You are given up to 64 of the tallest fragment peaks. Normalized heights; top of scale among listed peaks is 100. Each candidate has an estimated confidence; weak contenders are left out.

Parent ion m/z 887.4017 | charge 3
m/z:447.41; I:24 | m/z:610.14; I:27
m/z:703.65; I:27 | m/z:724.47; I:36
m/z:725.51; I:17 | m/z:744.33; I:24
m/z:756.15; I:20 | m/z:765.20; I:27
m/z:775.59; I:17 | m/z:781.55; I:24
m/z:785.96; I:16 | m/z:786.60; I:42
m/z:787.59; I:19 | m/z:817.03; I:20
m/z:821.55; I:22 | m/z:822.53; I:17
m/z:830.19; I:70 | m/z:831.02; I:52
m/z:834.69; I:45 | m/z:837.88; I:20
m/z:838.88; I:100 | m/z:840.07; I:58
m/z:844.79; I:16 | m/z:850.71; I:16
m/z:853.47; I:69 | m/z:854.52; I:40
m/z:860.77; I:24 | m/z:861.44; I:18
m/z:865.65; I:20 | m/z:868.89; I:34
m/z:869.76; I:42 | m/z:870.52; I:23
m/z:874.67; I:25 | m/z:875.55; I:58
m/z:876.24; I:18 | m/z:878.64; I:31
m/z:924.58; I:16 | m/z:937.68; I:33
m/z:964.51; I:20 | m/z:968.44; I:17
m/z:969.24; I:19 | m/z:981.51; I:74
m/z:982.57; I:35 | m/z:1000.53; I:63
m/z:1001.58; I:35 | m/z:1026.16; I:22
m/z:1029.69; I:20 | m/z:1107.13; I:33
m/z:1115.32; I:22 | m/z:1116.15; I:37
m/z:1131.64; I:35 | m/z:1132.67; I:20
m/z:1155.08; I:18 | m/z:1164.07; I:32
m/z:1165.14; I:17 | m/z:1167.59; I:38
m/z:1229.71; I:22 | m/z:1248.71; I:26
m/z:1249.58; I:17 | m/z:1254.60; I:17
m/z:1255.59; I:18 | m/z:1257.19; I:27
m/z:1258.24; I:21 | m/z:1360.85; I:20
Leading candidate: KLDSNEVTIMNCSGEDAENYNSVK
Reliability: 0.90
Mods: none | Formula: C108H174N30O44S2 | Theoretical neutral mass: 2659.1742 Da | Mass error: +3.4 ppm | Share of listed intensity explained: 28% | Backbone bonds with an ion: 8 of 23 | Precursor neutral mass: 2659.183 Da | Order not fixed by the main ion series: K1-V7, T8-I9, N11-D16, N21-K24
Labelled peaks: {"447.41": "y4", "610.14": "y5", "724.47": "y6", "853.47": "y7", "924.58": "y8", "786.60": "b7", "1000.53": "b9", "1131.64": "b10", "868.89": "b16^2", "969.24": "b18^2", "1026.16": "b19^2", "1248.71": "b23-18^2", "725.51": "y6 isotope", "787.59": "b7 isotope", "854.52": "y7 isotope", "1001.58": "b9 isotope", "1132.67": "b10 isotope"}

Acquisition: Source organism: Magallana gigas. Conditions of this sample: material: gill mitochondria; extract: phosphoprotein-enriched mitochondrial proteins. Peptides were produced with trypsin as the protease. Fragment m/z values are accurate only to about 0.5.